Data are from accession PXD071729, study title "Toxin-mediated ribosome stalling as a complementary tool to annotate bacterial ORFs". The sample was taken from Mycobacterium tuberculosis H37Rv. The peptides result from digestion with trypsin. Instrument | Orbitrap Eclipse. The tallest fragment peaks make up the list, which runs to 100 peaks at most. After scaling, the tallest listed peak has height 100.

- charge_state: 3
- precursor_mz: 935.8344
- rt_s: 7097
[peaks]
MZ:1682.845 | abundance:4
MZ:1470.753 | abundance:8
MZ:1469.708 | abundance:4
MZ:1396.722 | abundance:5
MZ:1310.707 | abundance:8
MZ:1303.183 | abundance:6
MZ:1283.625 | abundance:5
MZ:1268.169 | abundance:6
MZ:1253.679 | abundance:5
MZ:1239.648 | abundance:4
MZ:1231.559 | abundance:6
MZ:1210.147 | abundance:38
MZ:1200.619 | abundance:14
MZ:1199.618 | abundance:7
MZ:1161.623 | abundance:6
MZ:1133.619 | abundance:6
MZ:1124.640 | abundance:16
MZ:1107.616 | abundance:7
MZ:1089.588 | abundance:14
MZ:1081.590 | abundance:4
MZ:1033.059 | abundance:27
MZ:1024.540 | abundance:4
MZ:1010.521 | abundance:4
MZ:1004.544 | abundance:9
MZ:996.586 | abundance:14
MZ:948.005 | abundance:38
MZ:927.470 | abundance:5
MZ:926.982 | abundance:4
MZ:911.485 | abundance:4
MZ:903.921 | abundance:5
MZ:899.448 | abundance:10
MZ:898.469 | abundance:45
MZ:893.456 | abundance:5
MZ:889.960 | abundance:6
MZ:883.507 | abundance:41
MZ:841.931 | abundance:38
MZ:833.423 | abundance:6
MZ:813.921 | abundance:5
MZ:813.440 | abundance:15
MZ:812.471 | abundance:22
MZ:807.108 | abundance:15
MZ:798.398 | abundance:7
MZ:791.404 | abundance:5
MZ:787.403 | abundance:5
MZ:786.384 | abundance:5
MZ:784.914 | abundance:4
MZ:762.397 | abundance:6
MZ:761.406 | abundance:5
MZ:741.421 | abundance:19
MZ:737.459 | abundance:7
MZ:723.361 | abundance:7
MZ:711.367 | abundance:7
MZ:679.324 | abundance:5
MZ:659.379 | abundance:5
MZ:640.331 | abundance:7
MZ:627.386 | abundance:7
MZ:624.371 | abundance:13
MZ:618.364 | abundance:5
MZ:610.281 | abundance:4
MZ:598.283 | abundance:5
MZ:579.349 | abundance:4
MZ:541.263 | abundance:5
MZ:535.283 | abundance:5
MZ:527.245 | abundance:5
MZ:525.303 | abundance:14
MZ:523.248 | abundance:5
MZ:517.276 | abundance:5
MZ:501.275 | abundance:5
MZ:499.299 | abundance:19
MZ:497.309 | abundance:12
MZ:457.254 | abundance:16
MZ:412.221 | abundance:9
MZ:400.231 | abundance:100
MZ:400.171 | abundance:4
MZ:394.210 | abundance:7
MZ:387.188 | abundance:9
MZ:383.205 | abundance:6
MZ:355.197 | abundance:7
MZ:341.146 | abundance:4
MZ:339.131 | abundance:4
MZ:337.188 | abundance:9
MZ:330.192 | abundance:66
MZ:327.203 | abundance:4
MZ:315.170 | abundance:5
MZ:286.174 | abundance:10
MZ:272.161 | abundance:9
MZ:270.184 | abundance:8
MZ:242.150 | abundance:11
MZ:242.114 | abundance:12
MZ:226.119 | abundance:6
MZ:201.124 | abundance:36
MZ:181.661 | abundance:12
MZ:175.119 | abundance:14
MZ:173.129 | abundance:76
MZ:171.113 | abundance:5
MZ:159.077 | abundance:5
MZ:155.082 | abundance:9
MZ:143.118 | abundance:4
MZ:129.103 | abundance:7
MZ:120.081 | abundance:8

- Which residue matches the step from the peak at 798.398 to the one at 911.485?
  A gap of 113.087 fits leucine or isoleucine (L/I), residue mass 113.084.

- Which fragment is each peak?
  143.118 internal-VA-CO | 155.082 internal-PG | 171.113 internal-VA | 173.129 a2 | 175.119 y1 | 201.124 b2 | 226.119 internal-PGA | 242.114 internal-PGS | 242.150 internal-QI | 272.161 b3 | 327.203 internal-VLGG | 341.146 internal-ADPG | 355.197 internal-PGSL | 383.205 y4-NH3 | 387.188 b4 | 400.231 y4 | 412.221 internal-PGSLG | 499.299 y5 | 523.248 b6-H2O | 525.303 internal-PGSLGI | 541.263 b6 | 610.281 b7-H2O | 627.386 y6 | 723.361 b8-H2O | 784.914 y16^2+ | 798.398 b9 | 812.471 y8 | 833.423 y18-NH3^2+ | 841.931 y18^2+ | 883.507 y9 | 889.960 y19-NH3^2+ | 893.456 b10-H2O | 898.469 y19^2+ | 911.485 b10 | 948.005 y20^2+ | 996.586 y10 | 1004.544 y21^2+ | 1024.540 y22-NH3^2+ | 1033.059 y22^2+ | 1089.588 y23^2+ | 1107.616 y11-NH3 | 1124.640 y11 | 1161.623 y25^2+ | 1210.147 y26^2+ | 1253.679 y12 | 1303.183 y28^2+ | 1310.707 y13 | 1682.845 y18

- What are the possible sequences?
  TVADPGSLGIVLGGSGNGEQIAANKVPGAR (99%)

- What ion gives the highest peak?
  The ion y4 gives the peak at m/z 400.231; it corresponds to the last 4 residues (PGAR), charge 1+.

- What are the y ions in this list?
  y1, y4, y5, y6, y8, y9, y10, y11, y12, y13, y16, y18, y19, y20, y21, y22, y23, y25, y26 and y28.